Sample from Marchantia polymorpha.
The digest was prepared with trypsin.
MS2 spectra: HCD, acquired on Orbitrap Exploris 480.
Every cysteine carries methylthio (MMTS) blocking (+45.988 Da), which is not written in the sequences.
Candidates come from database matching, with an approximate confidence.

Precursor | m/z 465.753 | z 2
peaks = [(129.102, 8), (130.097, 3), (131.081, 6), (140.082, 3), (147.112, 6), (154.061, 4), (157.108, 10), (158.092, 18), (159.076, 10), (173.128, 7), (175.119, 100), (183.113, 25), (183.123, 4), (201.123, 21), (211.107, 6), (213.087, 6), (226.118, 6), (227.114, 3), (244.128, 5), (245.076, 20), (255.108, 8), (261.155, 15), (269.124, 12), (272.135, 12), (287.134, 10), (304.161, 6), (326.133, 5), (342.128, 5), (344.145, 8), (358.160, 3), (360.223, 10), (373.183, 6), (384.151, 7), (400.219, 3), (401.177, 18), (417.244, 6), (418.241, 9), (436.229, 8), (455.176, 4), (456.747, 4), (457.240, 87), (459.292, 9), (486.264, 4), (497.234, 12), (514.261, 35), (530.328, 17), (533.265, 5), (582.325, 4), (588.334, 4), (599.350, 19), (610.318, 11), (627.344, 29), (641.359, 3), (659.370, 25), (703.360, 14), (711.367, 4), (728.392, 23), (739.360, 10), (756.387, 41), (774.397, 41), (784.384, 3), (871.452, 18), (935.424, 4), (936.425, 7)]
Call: RDELIER
Match confidence: 0.99
Other possibilities: nothing close
Chemical formula: C38H67N13O14; Calculated mass: 929.4930 Da; Matched intensity: 69%; Measured neutral mass: 929.491 Da; Residues whose order the peaks leave open: none
Annotation:
175.119 y1
457.240 prec-NH3^2
774.397 y6
756.387 b6
514.261 b4
627.344 b5
659.370 y5
728.392 a6
245.076 internal-DE
599.350 a5
401.177 b3
158.092 y1-NH3
530.328 y4
497.234 b4-NH3
272.135 b2
610.318 b5-NH3
739.360 b6-NH3
287.134 y2-NH3
157.108 y1-H2O
255.108 b2-NH3
384.151 b3-NH3
417.244 y3
304.161 y2
373.183 a3
486.264 a4
456.747 prec-H2O^2
400.219 y3-NH3
641.359 y5-H2O
358.160 internal-DEL